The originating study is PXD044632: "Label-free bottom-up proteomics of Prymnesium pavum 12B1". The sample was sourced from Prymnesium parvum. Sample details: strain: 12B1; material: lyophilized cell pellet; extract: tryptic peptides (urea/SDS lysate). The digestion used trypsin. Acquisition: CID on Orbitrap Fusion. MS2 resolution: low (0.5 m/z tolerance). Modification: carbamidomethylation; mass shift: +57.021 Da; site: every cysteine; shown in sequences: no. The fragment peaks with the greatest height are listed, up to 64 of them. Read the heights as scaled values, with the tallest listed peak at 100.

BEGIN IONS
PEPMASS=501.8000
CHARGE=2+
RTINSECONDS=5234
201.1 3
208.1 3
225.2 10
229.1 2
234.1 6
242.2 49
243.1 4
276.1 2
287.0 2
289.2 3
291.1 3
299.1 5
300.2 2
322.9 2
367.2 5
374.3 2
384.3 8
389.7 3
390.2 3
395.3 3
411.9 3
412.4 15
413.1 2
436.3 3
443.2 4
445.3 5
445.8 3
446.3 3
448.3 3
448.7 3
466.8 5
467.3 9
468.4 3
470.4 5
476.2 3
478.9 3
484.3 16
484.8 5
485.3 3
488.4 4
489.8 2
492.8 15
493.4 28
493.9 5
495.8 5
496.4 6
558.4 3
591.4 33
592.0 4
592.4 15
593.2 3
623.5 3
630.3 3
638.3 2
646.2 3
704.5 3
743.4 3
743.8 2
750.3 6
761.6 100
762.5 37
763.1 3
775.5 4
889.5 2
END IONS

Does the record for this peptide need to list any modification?
No reportable modification.

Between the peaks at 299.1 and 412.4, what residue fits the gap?
The observed gap, 113.3, agrees with the residue mass of leucine or isoleucine (L/I), 113.1.

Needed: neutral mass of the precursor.
First m/z − 1.00728, then × 2: 1001.585 Da.

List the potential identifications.
LQGLPFISK (confident, 99%)

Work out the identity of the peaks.
234.1: y2+ +SK, 591.4: y5+ +PFI, 704.5: y6+ +L, 761.6: y7+ +G, 889.5: y8+ +Q, 242.2: b2+ +LQ, 299.1: b3+ +G, 412.4: b4+ +L, 225.2: b2-NH3+, 395.3: b4-NH3+, 638.3: b6-H2O+, 384.3: a4+, 492.8: p-H2O++, 762.5: y7+ iso1